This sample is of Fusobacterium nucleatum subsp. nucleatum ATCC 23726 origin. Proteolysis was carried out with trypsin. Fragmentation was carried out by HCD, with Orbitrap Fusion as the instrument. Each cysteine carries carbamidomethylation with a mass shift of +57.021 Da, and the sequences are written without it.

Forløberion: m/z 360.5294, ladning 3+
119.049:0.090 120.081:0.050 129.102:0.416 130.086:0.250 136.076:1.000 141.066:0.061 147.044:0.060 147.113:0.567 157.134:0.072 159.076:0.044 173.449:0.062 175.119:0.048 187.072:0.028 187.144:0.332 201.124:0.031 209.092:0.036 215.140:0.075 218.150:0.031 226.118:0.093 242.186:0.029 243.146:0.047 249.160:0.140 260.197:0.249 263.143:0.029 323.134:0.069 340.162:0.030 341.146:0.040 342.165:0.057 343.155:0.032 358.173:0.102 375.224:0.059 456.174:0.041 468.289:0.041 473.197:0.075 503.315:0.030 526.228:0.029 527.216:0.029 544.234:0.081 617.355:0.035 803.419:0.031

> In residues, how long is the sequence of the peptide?
The peptide has 9 residues.

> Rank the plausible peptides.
{"YLADNKDIK": 0.99}

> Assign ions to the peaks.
[(147.113, "y1 +K"), (260.197, "y2 +I"), (375.224, "y3 +D"), (503.315, "y4 +K"), (617.355, "y5 +N"), (803.419, "y7 +AD"), (129.102, "y1-H2O"), (130.086, "y1-NH3"), (242.186, "y2-H2O"), (249.160, "a2"), (159.076, "AD-CO internal"), (187.072, "AD internal"), (243.146, "NK internal"), (358.173, "DNK internal"), (473.197, "DNKD internal"), (136.076, "immonium Y")]

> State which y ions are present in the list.
y1, y2, y3, y4, y5 and y7.

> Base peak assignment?
The ion at m/z 136.076 is immonium Y, corresponding to the immonium ion of tyrosine.